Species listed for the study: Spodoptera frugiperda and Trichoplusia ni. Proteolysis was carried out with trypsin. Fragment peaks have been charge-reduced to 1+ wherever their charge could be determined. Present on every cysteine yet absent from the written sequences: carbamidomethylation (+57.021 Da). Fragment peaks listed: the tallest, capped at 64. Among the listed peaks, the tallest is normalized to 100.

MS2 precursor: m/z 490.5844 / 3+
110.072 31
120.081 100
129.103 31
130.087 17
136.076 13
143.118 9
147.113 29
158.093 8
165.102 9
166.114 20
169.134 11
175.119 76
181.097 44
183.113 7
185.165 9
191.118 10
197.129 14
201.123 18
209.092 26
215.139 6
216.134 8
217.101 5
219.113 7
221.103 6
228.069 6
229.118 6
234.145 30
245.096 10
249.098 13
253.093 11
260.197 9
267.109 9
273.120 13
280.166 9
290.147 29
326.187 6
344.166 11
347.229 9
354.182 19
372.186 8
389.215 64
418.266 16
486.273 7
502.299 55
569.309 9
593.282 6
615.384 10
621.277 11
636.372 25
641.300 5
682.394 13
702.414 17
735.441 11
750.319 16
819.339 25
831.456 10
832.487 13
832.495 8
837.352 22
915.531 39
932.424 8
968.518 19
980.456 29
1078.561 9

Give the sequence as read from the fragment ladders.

For precursor m/z 490.5844 and charge 3+: neutral mass 1468.731 Da.

y series (read from the C-terminus; start 19.018, water plus a proton):
y1 175.119: +156.101 = R
y2 290.147: +115.028 = D
y3 389.215: +99.068 = V
y4 502.299: +113.084 = L/I
y5 615.384: +113.085 = L/I
y6 702.414: +87.030 = S
y7 831.456: +129.042 = E
y8 968.518: +137.062 = H
Whole peptide (MH+) minus the last y ion: 501.22 = a gap, left open

These singly charged ions give only part of the sequence: <501.22>HESLLVDR. Each L may be isoleucine.

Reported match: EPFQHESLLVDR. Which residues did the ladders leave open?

EPFQ accounts for the 501.22 gap (calc. 501.222).
Whole peptide: calculated 1468.731 Da, measured 1468.731.

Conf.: 99%
Explained peaks:
175.119 → y(1)
290.147 → y(2)
389.215 → y(3)
502.299 → y(4)
615.384 → y(5)
702.414 → y(6)
831.456 → y(7)
968.518 → y(8)
158.093 → y(1)-NH3
273.120 → y(2)-NH3
372.186 → y(3)-NH3
1078.561 → y(9)-H2O
209.092 → b(2)-H2O
621.277 → b(5)-H2O
750.319 → b(6)-H2O
837.352 → b(7)-H2O
183.113 → int SL-H2O
201.123 → int SL
249.098 → int HE-H2O
267.109 → int HE
110.072 → Imm-H
120.081 → Imm-F